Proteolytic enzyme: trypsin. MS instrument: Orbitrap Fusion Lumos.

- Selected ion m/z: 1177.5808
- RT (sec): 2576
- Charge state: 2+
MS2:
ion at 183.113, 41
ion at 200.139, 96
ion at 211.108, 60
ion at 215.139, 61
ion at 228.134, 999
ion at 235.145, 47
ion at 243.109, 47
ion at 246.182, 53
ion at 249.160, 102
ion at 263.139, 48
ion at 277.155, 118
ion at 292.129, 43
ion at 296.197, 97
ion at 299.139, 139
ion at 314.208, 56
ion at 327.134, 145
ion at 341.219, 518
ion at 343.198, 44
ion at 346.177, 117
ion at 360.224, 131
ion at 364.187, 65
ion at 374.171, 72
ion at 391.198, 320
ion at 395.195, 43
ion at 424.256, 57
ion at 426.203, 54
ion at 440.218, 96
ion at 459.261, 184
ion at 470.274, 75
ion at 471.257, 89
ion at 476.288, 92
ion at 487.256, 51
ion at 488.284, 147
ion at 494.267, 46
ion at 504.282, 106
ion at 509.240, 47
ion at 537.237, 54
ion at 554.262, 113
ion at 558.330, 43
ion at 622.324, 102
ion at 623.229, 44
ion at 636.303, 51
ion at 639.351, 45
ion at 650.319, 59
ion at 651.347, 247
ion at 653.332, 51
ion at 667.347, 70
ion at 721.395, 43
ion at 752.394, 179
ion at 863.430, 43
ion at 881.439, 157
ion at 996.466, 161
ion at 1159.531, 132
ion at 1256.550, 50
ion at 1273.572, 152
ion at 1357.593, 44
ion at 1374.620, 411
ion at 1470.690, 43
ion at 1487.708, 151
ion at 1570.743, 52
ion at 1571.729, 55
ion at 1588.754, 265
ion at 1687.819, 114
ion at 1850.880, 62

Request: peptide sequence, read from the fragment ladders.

Charge 2+ and m/z 1177.5808 put the neutral mass of the precursor at 2353.147 Da.

y ladder (C-terminus first), start = water + proton (19.018):
y2 246.182: +227.164 = tentatively K + V, order unknown
y3 360.224: +114.042 = N
y4 488.284: +128.060 = Q
y5 651.347: +163.063 = Y
y6 752.394: +101.047 = T
y7 881.439: +129.045 = E
y8 996.466: +115.027 = D
y9 1159.531: +163.065 = Y
y10 1273.572: +114.041 = N
y11 1374.620: +101.048 = T
y12 1487.708: +113.088 = L/I
y13 1588.754: +101.046 = T
y14 1687.819: +99.065 = V
y15 1850.880: +163.061 = Y
Delta (MH+ - last y): 503.27 = a gap (residues unknown)

Series: b; read from: N-terminus; start: a proton (1.007):
b2 228.134: +227.127 = tentatively A + R, or L/I + N, or Q + V, order unknown
b3 341.219: +113.085 = L/I
b4 504.282: +163.063 = Y
b5 667.347: +163.065 = Y

Sequence with mass gaps: <227.127>LYYVTLTNYDETYQN<227.164>. L stands for leucine or isoleucine, which have the same mass.

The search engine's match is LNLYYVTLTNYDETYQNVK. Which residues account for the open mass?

LN accounts for the 227.127 gap (calc. 227.127).
VK accounts for the 227.164 gap (calc. 227.163).
The peptide's calculated mass is 2353.148 Da.

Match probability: 0.99
Identified fragments: 200.14 (a2); 211.11 (b2-NH3); 215.14 (int TL); 228.13 (b2); 235.15 (int YV-CO); 243.11 (int QN); 246.18 (y2); 249.16 (int LY-CO); 263.14 (int YV); 277.16 (int LY); 292.13 (int YQ); 296.20 (int VTL-H2O); 299.14 (int YY-CO); 314.21 (int VTL); 327.13 (int YY); 341.22 (b3); 343.20 (y3-NH3); 346.18 (int YVT-H2O); 360.22 (y3); 364.19 (int YVT); 391.20 (int NLY); 426.20 (int YYV); 440.22 (int LYY); 470.27 (y4-H2O); 471.26 (y4-NH3); 476.29 (a4); 487.26 (b4-NH3); 488.28 (y4); 504.28 (b4); 554.26 (int NLYY); 639.35 (a5); 650.32 (b5-NH3); 651.35 (y5); 667.35 (b5); 752.39 (y6); 863.43 (y7-H2O); 881.44 (y7); 996.47 (y8); 1159.53 (y9); 1256.55 (y10-NH3); 1273.57 (y10); 1357.59 (y11-NH3); 1374.62 (y11); 1470.69 (y12-NH3); 1487.71 (y12); 1570.74 (y13-H2O); 1571.73 (y13-NH3); 1588.75 (y13); 1687.82 (y14); 1850.88 (y15)